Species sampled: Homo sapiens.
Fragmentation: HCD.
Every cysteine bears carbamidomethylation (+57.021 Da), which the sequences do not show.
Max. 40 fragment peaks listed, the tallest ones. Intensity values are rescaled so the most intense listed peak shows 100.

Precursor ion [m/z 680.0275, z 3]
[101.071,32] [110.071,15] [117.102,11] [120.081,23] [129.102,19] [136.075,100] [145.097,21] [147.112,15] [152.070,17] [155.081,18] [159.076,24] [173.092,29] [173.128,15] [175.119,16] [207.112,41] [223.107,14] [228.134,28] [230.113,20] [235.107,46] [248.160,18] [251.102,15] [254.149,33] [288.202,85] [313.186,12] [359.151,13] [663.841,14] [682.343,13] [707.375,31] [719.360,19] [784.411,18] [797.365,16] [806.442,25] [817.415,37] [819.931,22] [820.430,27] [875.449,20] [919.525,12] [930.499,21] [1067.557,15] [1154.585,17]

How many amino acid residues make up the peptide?
19 amino acid residues.

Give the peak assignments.
Q immonium (101.071), H immonium (110.071), a2 (145.097), b2-H2O (155.081), int(AS) (159.076), b2 (173.092), y1 (175.119), int(VQ) (228.134), int(QT) (230.113), b3-H2O (254.149), y2 (288.202), int(QAL) (313.186), y12(2+) (663.841), y13-NH3(2+) (719.360), y14(2+) (784.411), y7 (817.415), y15(2+) (819.931), y15(2+) M+1 (820.430), y16-NH3(2+) (875.449), y8 (930.499), y9 (1067.557), y10 (1154.585)

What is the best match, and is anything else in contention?
ATVQALQTASHLSQQADLR
Match probability: 0.99
Could also be: none close

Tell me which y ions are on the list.
y1, y2, y7, y8, y9, y10, y12, y14 and y15.

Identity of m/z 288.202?
Ion: y2. m/z: 288.202. Corresponds to the last 2 residues (LR), charge 1+.

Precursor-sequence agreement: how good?
The computed m/z is 680.0274; the error is therefore +0.2 ppm.

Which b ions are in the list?
b2.